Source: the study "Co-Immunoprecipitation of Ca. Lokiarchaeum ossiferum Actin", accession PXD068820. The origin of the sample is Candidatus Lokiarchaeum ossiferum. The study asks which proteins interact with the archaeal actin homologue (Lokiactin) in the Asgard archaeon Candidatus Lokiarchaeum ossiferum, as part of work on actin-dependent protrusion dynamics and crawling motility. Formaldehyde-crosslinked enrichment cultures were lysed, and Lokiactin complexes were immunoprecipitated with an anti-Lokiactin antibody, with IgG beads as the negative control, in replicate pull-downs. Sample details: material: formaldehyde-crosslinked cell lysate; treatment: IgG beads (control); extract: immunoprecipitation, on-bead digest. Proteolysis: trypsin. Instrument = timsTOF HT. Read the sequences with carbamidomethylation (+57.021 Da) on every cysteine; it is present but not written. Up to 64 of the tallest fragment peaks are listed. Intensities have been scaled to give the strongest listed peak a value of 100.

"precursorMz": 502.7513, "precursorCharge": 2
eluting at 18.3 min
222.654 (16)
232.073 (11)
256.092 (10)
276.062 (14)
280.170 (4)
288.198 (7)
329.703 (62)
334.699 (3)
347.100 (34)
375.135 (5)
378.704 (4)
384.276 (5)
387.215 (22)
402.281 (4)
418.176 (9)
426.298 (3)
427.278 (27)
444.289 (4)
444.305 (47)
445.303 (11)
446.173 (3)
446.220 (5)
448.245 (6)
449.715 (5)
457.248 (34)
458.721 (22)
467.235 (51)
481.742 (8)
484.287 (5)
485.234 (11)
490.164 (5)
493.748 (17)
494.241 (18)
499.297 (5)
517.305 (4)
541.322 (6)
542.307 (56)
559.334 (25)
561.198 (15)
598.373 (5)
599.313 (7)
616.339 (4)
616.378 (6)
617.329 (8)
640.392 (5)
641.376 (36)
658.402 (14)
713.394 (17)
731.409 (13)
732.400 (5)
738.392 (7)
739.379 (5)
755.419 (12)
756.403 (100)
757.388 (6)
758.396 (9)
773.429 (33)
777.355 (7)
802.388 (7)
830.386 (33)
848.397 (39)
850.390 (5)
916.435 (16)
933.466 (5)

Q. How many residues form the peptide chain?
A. The peptide is 8 residues long.

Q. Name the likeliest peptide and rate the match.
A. ACDVDLRR 0.99

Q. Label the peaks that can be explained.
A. y6-NH3 = 756.40 | y5++ = 329.70 | y4-NH3 = 542.31 | y7++ = 467.24 | y3 = 444.31 | y5-NH3 = 641.38 | b3 = 347.10 | y6 = 773.43 | b7 = 830.39 | y3-NH3 = 427.28 | y4 = 559.33 | y7-NH3++ = 458.72 | y6++ = 387.22 | parent-NH3++ = 494.24 | parent-H2O++ = 493.75 | y7-NH3 = 916.44 | b5 = 561.20 | y5 = 658.40 | y6-H2O = 755.42 | b2 = 232.07 | a4 = 418.18 | a7 = 802.39 | y4-H2O = 541.32 | internal-CDVD = 490.16 | internal-VDLR = 484.29 | y5-H2O = 640.39 | y7 = 933.47 | internal-CDV = 375.14 | y6-NH3++ = 378.70 | y4++ = 280.17 | b4 = 446.17 | y3-H2O = 426.30

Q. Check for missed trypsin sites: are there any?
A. Missed sites: 1, after R7.

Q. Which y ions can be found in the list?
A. y3, y4, y5, y6 and y7.